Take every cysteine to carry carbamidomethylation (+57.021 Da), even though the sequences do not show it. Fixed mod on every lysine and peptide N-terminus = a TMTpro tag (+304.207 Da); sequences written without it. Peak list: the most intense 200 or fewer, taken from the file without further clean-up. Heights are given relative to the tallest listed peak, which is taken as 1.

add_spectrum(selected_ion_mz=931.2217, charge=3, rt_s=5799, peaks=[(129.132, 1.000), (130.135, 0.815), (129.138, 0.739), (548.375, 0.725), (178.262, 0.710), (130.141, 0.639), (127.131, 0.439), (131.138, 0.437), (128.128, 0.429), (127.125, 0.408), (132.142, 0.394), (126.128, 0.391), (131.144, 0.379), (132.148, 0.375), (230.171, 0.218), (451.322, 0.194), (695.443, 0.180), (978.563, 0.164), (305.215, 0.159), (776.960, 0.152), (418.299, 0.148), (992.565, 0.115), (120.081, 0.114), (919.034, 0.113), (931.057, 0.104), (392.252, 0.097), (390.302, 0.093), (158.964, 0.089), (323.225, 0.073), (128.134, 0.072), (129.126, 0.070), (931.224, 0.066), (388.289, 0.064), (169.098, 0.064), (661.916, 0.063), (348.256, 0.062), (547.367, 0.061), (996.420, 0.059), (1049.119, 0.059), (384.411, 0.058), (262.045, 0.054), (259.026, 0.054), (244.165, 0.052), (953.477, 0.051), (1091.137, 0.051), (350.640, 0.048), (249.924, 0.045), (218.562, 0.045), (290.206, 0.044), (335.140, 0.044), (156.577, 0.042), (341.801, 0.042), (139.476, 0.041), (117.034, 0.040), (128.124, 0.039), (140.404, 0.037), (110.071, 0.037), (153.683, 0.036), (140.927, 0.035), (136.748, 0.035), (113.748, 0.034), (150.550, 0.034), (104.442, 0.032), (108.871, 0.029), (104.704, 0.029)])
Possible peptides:
  IITEKETEINGFLFPK: high
Mods: only the fixed ones
Formula: C112[13C]21H214N22[15N]6O35
Calculated mass: 2790.6353 Da
Cleavages seen: 8 of 15
Precursor neutral mass: 2790.643 Da
Explained peaks: 120.081 (imm(F)) | 126.128 (reporter ion) | 127.125 (reporter ion) | 127.131 (reporter ion) | 128.124 (reporter ion) | 128.128 (reporter ion) | 128.134 (reporter ion) | 129.126 (reporter ion) | 129.132 (reporter ion) | 129.138 (reporter ion) | 130.135 (reporter ion) | 130.141 (reporter ion) | 131.138 (reporter ion) | 131.144 (reporter ion) | 132.142 (reporter ion) | 132.148 (reporter ion) | 305.215 (intact tag) | 390.302 (a1) | 418.299 (b1) | 451.322 (y1) | 548.375 (y2) | 661.916 (b6^2) | 695.443 (y3) | 776.960 (b8^2) | 919.034 (b11^2) | 931.224 (precursor^3) | 992.565 (b12^2) | 1049.119 (b13^2)

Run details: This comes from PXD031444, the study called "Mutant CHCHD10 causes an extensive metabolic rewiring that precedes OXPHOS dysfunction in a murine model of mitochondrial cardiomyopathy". organism=Mus musculus. Sample details: material: heart. Protein digestion was performed with trypsin. Fragmentation: HCD; instrument: Orbitrap Fusion Lumos.